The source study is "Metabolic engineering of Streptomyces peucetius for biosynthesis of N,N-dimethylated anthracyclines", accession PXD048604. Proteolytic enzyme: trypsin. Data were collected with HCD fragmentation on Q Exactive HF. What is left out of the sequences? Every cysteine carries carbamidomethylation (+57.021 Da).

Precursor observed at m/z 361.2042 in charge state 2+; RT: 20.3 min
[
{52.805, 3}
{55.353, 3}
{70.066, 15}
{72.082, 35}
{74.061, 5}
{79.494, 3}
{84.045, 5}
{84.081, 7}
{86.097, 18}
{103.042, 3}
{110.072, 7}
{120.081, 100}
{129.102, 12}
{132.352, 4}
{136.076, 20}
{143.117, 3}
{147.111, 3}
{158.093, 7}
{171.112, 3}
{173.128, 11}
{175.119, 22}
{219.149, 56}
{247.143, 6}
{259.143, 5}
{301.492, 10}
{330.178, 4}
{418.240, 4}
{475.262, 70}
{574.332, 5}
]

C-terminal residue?
The residue is arginine (R).

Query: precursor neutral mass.
It comes to 720.394 Da, via (m/z − 1.00728) × 2.

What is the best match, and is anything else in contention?
FVGAATR
Assignment confidence: confident

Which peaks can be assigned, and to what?
  175.12 y1+ +R
  418.24 y4+ +AAT
  475.26 y5+ +G
  574.33 y6+ +V
  247.14 b2+ +FV
  158.09 y1-NH3+
  259.14 y2-NH3+
  330.18 y3-NH3+
  219.15 a2+
  72.08 immonium V
  74.06 immonium T
  120.08 immonium F

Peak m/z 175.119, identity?
At m/z 175.119 the ion is y1+, which denotes the last residue (R), charge 1+.

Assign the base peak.
The peak at m/z 120.081 is the ion immonium F, which here means the immonium ion of phenylalanine.